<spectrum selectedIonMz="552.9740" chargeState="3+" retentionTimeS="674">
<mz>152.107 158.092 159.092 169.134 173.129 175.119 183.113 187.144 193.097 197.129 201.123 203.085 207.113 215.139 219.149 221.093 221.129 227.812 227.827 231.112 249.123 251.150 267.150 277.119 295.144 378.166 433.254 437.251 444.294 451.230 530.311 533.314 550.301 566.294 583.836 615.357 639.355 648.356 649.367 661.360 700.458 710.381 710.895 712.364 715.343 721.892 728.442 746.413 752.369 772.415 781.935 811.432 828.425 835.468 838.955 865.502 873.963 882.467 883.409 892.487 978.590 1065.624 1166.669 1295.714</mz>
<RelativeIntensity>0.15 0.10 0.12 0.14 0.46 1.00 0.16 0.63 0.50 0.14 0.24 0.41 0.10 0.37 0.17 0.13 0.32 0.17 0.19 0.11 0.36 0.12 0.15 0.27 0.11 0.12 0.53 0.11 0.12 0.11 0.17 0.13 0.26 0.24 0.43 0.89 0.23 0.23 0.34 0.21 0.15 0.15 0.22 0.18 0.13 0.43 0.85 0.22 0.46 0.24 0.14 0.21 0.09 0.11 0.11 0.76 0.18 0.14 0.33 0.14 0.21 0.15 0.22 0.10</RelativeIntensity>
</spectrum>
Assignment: LTFETSLHLGNGIVR, 0.99
Error: +0.4 ppm | Share of listed intensity explained: 61% | Bonds covered: 12 of 14 | Residues whose order the peaks leave open: G12-V14
Ion assignments: 158.092 -> y1-NH3, 173.129 -> internal SL-CO, 175.119 -> y1, 183.113 -> internal SL-H2O, 187.144 -> a2, 197.129 -> b2-H2O, 201.123 -> internal SL, 215.139 -> b2, 221.129 -> internal TF-CO, 231.112 -> internal TF-H2O, 249.123 -> internal TF, 251.150 -> internal LH, 277.119 -> internal FE, 378.166 -> internal TFE, 433.254 -> y8^2+, 444.294 -> y4, 533.314 -> y10^2+, 550.301 -> b10^2+, 583.836 -> y11^2+, 615.357 -> y6, 639.355 -> y12-H2O^2+, 648.356 -> y12^2+, 721.892 -> y13^2+, 728.442 -> y7, 772.415 -> y14^2+, 865.502 -> y8, 978.590 -> y9, 1065.624 -> y10, 1166.669 -> y11, 1295.714 -> y12
Likely also present: LVRDPELSVVVFER (3+, m/z 553.31): 451.230 -> y3, 649.367 -> y5, 710.381 -> b6, 835.468 -> y7

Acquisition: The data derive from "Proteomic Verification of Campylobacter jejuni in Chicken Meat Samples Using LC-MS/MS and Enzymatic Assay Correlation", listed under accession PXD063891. The sample: material: bacterial colonies isolated from retail chicken meat; medium: selective agar, microaerobic, 37 °C; extract: whole-cell lysate, in-gel trypsin digest. Enzyme used for proteolysis: trypsin. Acquisition was done on Orbitrap Exploris 240.